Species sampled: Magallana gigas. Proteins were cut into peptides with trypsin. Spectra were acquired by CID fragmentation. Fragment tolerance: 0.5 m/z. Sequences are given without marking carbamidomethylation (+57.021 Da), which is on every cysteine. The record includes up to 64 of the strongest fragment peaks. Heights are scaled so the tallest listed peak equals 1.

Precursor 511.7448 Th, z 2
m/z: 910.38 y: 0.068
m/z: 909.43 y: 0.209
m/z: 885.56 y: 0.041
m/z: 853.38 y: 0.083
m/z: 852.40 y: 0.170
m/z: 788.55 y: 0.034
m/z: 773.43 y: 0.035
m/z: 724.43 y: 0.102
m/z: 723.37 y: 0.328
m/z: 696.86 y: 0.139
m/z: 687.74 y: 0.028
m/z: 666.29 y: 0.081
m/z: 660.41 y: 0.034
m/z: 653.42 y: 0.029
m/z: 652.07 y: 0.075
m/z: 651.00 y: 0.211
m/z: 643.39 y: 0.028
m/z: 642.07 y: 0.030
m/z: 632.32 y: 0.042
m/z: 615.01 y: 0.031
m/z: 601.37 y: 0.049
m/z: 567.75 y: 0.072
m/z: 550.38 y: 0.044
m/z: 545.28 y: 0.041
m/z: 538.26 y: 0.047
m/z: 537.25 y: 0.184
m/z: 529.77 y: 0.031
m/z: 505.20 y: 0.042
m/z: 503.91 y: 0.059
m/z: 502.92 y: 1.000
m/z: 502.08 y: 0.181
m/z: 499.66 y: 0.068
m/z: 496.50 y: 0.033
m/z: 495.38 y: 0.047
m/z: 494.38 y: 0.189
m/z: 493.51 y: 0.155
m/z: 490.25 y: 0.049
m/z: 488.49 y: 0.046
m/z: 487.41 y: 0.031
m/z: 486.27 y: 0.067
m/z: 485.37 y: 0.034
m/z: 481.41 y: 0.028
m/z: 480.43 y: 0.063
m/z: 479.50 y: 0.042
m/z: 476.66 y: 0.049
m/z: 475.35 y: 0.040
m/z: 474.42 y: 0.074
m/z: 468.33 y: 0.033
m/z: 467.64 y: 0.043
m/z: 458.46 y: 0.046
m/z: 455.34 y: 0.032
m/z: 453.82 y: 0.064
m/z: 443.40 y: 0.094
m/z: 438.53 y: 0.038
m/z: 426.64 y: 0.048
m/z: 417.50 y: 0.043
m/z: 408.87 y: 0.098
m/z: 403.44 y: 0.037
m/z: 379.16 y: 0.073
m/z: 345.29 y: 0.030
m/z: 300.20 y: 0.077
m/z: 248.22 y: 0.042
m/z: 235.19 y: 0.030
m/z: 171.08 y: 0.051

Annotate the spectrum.
precursor-H2O++	502.92
y7	723.37
y9	909.43
y5	537.25
y8	852.40
y7 13C	724.43
y8 13C	853.38
y6	666.29
b3	300.20
y3	379.16
y9 13C	910.38
b5	486.27
b2	171.08
y5 13C	538.26
y2	248.22
b5-H2O	468.33

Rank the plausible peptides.
LGEGEGTMTK
Estimated confidence: 99%

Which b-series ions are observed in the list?
b2, b3 and b5.

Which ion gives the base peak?
You are looking at precursor-H2O++ at m/z 502.92, which corresponds to the whole peptide after loss of water.

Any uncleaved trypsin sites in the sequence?
No, none.

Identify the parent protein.
Sorting nexin (CGI_10006896, K1PEW1), residues 111 to 120.